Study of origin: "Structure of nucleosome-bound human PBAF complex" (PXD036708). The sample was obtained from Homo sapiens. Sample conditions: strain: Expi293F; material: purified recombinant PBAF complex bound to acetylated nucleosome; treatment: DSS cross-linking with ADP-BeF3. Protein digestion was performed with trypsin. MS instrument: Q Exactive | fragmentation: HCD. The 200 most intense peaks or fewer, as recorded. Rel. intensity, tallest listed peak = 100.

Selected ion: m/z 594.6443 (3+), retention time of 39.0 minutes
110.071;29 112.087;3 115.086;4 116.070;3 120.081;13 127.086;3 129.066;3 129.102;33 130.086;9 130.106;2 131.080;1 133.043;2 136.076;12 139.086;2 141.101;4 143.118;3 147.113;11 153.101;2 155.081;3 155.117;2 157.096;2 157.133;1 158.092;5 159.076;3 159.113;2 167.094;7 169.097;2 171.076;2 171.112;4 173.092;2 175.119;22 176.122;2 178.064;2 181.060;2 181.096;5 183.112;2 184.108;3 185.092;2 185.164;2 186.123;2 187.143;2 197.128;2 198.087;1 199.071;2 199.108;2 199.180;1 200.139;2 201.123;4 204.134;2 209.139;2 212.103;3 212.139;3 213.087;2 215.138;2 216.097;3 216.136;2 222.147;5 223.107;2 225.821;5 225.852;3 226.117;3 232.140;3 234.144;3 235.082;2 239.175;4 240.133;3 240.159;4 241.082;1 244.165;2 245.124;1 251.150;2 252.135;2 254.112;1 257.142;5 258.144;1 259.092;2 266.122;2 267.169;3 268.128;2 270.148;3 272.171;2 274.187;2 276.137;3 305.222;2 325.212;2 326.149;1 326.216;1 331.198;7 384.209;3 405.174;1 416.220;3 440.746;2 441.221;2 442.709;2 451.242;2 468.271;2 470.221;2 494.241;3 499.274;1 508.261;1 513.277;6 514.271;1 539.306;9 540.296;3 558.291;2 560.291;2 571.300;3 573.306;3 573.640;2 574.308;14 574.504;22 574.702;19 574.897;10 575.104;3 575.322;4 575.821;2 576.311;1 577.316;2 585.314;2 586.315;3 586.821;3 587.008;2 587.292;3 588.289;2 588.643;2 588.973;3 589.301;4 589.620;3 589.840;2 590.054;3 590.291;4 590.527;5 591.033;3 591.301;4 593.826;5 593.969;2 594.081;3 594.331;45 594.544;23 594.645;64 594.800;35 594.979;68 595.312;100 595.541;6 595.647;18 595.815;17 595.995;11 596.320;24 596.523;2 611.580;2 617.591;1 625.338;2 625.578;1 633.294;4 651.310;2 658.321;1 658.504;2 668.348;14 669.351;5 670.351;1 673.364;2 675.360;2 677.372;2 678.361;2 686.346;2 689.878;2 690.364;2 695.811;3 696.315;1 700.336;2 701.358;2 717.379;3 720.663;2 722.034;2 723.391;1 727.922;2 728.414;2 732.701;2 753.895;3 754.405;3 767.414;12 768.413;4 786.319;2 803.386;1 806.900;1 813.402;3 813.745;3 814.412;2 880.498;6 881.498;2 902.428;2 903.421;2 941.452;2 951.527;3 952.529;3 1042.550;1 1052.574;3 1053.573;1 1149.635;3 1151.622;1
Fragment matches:
595.312 → p^3+ 2nd isotope
594.979 → p^3+ isotope
594.645 → p^3+
110.071 → imm H
175.119 → y1
595.647 → p^3+ 3rd isotope
668.348 → y5
767.414 → y6
539.306 → y4
880.498 → y7
158.092 → y1-NH3
669.351 → y5 isotope
633.294 → b5
575.322 → y10^2+
768.413 → y6 isotope
588.973 → p-NH3^3+
951.527 → y8
212.139 → b2-CH4SO
1052.574 → y9
753.895 → y13^2+
1149.635 → y10
952.529 → y8 isotope
384.209 → y6^2+
276.137 → b2
112.087 → imm R-NH3
902.428 → b8
588.643 → p-H2O^3+
575.821 → y10^2+ isotope
440.746 → y7^2+
468.271 → y3
881.498 → y7 isotope
651.310 → y5-NH3
274.187 → y2
451.242 → y3-NH3
442.709 → b8-H2O^2+
176.122 → y1 isotope
470.221 → b4-CH4SO
508.261 → b9^2+
670.351 → y5 2nd isotope
405.174 → b3
1053.573 → y9 isotope
Suggested sequence: M(ox)KEEVPTALVEAH(cam)VR
Confidence: medium, 75%
Could also be: none found
Measured neutral mass: 1780.911 Da